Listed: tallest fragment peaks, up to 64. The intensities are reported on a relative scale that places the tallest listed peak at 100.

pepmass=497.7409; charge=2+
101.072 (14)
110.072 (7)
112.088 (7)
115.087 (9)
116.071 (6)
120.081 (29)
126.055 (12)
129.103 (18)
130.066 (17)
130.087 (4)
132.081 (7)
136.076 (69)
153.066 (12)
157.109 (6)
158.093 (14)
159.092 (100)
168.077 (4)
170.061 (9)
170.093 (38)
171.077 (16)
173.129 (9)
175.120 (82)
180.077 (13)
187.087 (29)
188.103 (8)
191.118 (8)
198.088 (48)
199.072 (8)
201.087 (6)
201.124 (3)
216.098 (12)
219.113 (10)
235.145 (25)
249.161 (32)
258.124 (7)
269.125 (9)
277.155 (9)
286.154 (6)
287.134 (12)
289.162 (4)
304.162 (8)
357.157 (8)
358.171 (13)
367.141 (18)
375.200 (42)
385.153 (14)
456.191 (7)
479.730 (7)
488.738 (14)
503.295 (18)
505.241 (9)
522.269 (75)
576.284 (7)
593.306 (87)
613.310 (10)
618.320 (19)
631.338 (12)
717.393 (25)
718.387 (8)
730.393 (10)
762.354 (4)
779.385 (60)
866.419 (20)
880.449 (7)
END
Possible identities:
- QSWAFAER [confident, 99%]
PTMs: none; Bond coverage: 7 of 7; From protein: Proteasome subunit beta (pcb-7, Q7S0B8); Residues: 252-259; Organism: Neurospora crassa
Ions assigned:
a(1)	101.072
Imm-R-NH3	112.088
Imm-F	120.081
y(1)-H2O	157.109
y(1)-NH3	158.093
Imm-W	159.092
y(1)	175.120
a(2)	188.103
int AF-CO	191.118
b(2)-H2O	198.088
b(2)-NH3	199.072
int AE	201.087
b(2)	216.098
int AF	219.113
int WA	258.124
y(2)-H2O	286.154
y(2)-NH3	287.134
y(2)	304.162
y(3)-NH3	358.171
y(3)	375.200
b(3)-NH3	385.153
b(4)-NH3	456.191
prec-H2O++	488.738
y(4)-NH3	505.241
y(4)	522.269
y(5)-NH3	576.284
y(5)	593.306
y(6)-NH3	762.354
y(6)	779.385
y(7)	866.419

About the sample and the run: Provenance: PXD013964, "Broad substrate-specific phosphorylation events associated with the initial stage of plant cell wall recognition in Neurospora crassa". organism=Neurospora crassa. Protease used: trypsin. The data come from Q Exactive.